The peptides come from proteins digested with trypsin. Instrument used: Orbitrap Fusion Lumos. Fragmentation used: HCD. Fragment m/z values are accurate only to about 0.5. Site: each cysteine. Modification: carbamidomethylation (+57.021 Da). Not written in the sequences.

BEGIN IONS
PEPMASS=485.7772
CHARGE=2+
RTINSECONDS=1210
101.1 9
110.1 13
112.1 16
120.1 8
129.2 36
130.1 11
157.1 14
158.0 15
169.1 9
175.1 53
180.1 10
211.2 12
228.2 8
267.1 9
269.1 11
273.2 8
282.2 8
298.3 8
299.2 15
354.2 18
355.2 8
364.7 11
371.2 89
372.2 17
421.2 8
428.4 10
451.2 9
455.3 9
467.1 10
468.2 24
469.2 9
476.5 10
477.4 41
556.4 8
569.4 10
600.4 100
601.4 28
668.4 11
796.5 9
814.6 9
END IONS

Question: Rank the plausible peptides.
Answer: RVDPTVQR
Confidence: firm

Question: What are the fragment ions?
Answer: a1 = 129.2, y1-H2O = 157.1, y1 = 175.1, a2 = 228.2, b3-NH3 = 354.2, b3 = 371.2, b3+i = 372.2, b4-NH3 = 451.2, b4 = 468.2, b4+i = 469.2, b5 = 569.4, y5 = 600.4, y5+i = 601.4, b6 = 668.4, b7 = 796.5, y7 = 814.6

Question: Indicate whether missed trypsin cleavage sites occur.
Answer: 1 missed: after R1.

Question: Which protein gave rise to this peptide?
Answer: Phytochelatin synthase (Tb10.6k15.3400, Q38AN4), residues 658 to 665.

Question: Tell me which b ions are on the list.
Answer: b3, b4, b5, b6 and b7.